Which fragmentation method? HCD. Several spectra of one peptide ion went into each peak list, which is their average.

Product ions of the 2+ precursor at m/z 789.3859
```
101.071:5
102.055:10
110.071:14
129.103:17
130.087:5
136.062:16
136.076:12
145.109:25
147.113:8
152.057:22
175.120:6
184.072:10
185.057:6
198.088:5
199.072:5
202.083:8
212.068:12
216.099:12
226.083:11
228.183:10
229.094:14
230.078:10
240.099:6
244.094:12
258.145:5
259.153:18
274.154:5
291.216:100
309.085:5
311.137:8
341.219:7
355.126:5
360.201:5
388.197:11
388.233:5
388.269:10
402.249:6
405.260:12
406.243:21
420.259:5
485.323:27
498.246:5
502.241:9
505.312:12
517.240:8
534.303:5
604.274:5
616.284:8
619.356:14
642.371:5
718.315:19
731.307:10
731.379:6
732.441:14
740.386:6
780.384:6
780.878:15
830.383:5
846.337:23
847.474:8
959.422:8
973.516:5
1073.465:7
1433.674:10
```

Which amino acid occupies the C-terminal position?
Lysine, i.e. K.

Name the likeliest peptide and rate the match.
{"[+144.1021]-NENNDDINVDK[+144.1021]": 0.99}

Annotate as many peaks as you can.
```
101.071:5 unassigned
102.055:10 imm. E
110.071:14 unassigned
129.103:17 unassigned
130.087:5 unassigned
136.062:16 unassigned
136.076:12 unassigned
145.109:25 whole tag
147.113:8 unassigned
152.057:22 unassigned
175.120:6 unassigned
184.072:10 unassigned
185.057:6 unassigned
198.088:5 unassigned
199.072:5 unassigned
202.083:8 int ND-CO
212.068:12 unassigned
216.099:12 int EN-CO
226.083:11 int EN-H2O
228.183:10 unassigned
229.094:14 int NN
230.078:10 int ND
240.099:6 unassigned
244.094:12 int EN
258.145:5 unassigned
259.153:18 b1
274.154:5 unassigned
291.216:100 y1
309.085:5 unassigned
311.137:8 unassigned
341.219:7 unassigned
355.126:5 unassigned
360.201:5 a2
388.197:11 b2
388.233:5 y2-H2O
388.269:10 unassigned
402.249:6 unassigned
405.260:12 unassigned
406.243:21 y2
420.259:5 unassigned
485.323:27 unassigned
498.246:5 unassigned
502.241:9 b3
505.312:12 y3
517.240:8 unassigned
534.303:5 unassigned
604.274:5 unassigned
616.284:8 b4
619.356:14 y4
642.371:5 unassigned
718.315:19 unassigned
731.307:10 b5
731.379:6 unassigned
732.441:14 y5
740.386:6 unassigned
780.384:6 p-H2O^2
780.878:15 p-NH3^2
830.383:5 unassigned
846.337:23 b6
847.474:8 y6
959.422:8 b7
973.516:5 unassigned
1073.465:7 b8
1433.674:10 unassigned
```

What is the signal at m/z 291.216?
m/z 291.216 represents y1, namely the last residue (K), charge 1+.

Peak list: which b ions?
b1, b2, b3, b4, b5, b6, b7 and b8.

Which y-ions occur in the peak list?
y1, y2, y3, y4, y5 and y6.